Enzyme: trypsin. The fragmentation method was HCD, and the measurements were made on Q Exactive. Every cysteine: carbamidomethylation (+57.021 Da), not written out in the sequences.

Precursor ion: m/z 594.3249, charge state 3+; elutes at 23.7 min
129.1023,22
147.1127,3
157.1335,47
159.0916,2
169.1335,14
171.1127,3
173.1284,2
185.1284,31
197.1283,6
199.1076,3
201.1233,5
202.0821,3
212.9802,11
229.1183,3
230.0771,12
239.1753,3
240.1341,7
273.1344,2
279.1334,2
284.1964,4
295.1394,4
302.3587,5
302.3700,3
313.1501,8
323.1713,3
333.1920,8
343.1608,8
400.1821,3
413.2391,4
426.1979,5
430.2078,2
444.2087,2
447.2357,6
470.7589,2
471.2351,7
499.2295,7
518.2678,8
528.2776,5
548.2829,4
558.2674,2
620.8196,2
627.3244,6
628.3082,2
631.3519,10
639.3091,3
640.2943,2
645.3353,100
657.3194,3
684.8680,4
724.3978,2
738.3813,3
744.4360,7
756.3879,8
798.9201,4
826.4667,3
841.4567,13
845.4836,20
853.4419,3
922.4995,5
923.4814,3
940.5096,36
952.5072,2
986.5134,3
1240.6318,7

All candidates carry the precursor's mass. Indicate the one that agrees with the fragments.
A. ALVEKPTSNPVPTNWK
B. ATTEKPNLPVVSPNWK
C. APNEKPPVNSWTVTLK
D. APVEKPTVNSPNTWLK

ALVEKPTSNPVPTNWK, candidate A. Matched b and y ions per candidate: 17 for A, 4 for B, 1 for C and 1 for D.

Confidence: 99%
Fragment annotation: y1 (147.1127), y2 (333.1920), y3 (447.2357), y4 (548.2829), y5 (645.3353), y5²⁺ (323.1713), y7 (841.4567), y11 (1240.6318), y11²⁺ (620.8196), y12²⁺ (684.8680), y14²⁺ (798.9201), b2 (185.1284), b3 (284.1964), b4 (413.2391), b8 (826.4667), b9 (940.5096), b9²⁺ (470.7589), y1-H2O (129.1023), y3-NH3 (430.2078), y5-H2O (627.3244), y5-NH3 (628.3082), b9-H2O (922.4995), b9-NH3 (923.4814), a2 (157.1335), internal PV-CO (169.1335), internal PT-CO (171.1127), internal PV (197.1283), internal PT (199.1076), internal VE-CO (201.1233), internal SN (202.0821), internal VE (229.1183), internal PTN-H2O (295.1394), internal PTN (313.1501), internal PTSN (400.1821), internal PTNW (499.2295), immonium W (159.0916)